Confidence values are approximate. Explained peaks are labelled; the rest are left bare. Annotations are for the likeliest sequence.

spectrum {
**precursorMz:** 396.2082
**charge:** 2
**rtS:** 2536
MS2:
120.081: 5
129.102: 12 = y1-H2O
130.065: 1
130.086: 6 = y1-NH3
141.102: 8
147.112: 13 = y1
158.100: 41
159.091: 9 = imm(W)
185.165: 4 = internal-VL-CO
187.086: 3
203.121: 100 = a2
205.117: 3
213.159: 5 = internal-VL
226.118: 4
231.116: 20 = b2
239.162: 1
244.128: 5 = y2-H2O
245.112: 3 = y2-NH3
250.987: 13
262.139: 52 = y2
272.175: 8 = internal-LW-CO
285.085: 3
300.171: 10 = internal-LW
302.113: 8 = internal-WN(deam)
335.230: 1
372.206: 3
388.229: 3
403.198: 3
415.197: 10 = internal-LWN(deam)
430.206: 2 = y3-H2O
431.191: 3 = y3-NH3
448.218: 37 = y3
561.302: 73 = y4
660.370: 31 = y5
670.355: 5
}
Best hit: MVLWN(deam)K
Estimated probability: 0.99
Chemical formula: C37H58N8O9S; Theoretical neutral mass: 790.4047 Da; Cleavages seen: 5 of 5; Taxon: Homo sapiens; Order not shown by the fragments: none

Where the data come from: The biological source of the sample is Homo sapiens. Proteins were proteolysed with trypsin. For these spectra the fragmentation method was HCD.